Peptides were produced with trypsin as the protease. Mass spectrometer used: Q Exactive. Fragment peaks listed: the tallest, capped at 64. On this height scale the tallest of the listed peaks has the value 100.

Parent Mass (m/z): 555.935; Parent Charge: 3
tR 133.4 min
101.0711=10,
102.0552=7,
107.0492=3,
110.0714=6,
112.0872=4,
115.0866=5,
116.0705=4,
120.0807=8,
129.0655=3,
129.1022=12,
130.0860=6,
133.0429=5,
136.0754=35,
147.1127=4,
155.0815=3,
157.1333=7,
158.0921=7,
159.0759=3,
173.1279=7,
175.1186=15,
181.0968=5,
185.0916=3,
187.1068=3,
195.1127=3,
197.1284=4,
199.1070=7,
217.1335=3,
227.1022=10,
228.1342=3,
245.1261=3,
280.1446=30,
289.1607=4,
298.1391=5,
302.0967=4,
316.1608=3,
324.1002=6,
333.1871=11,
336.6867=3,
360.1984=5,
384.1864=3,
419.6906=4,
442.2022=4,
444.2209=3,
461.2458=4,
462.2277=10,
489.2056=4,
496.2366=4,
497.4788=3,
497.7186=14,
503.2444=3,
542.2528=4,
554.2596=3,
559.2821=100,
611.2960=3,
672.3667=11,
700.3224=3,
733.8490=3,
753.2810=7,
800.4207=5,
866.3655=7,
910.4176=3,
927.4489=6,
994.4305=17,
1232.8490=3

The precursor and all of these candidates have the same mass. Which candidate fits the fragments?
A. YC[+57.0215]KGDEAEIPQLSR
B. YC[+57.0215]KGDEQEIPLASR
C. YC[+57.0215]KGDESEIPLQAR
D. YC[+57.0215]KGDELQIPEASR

The answer is YC[+57.0215]KGDELQIPEASR, option D.

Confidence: confident
What each peak is: y1 175.12 | y3 333.19 | y4 462.23 | y5 559.28 | y5^2 280.14 | y6 672.37 | y6^2 336.69 | y7 800.42 | b2 324.10 | b6 753.28 | b7 866.37 | b8 994.43 | b8^2 497.72 | b9^2 554.26 | y1-17 158.09 | y2-17 245.13 | y3-17 316.16 | y4-18 444.22 | y5-17 542.25 | b8-17^2 489.21 | internal AS 159.08 | internal PE-28 199.11 | internal PE 227.10 | internal PEA 298.14 | internal GDE 302.10 | imm Q 101.07 | imm E 102.06 | imm R-17 112.09 | imm C(cam) 133.04 | imm Y 136.08